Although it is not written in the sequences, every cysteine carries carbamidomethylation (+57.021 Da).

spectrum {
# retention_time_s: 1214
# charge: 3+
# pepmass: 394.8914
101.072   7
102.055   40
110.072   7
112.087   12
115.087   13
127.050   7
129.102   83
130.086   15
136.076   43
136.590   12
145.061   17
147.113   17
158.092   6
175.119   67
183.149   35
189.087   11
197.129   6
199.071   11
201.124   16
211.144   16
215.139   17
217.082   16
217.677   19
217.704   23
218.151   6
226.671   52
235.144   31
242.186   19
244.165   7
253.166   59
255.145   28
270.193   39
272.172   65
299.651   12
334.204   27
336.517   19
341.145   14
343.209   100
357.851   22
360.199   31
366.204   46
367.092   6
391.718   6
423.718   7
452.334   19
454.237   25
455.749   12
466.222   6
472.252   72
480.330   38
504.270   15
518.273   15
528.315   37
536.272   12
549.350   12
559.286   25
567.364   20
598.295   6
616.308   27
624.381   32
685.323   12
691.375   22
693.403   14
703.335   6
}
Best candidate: LRPLSGSEAPR
Match confidence: 99%
Chemical formula: C50H87N17O16
Calculated mass: 1181.6517 Da
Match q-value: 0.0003
Protein match: Apolipoprotein A-V (APOA5, Q6Q788)
Residues: 74-84
Residues the ladder does not order: L1-R2, P3-L4
Labelled peaks:
175.119  y1
272.172  y2
136.590  y2++
343.209  y3
472.252  y4
559.286  y5
616.308  y6
703.335  y7
270.193  b2
480.330  b4
567.364  b5
624.381  b6
158.092  y1-NH3
255.145  y2-NH3
454.237  y4-H2O
598.295  y6-H2O
299.651  y6-H2O++
685.323  y7-H2O
253.166  b2-NH3
549.350  b5-H2O
693.403  b7-H2O
452.334  a4
127.050  internal-SG-H2O
145.061  internal-SG
183.149  internal-PL-CO
189.087  internal-SE-CO
199.071  internal-SE-H2O
201.124  internal-LS
211.144  internal-PL
217.082  internal-SE
102.055  immonium E
112.087  immonium R-NH3

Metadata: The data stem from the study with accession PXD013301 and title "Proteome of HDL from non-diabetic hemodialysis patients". Biological source: Homo sapiens. Sample details: material: HDL from plasma; clinical group: healthy control (potential kidney donor). Digestion of the proteins employed trypsin. Instrument for these spectra: Q Exactive.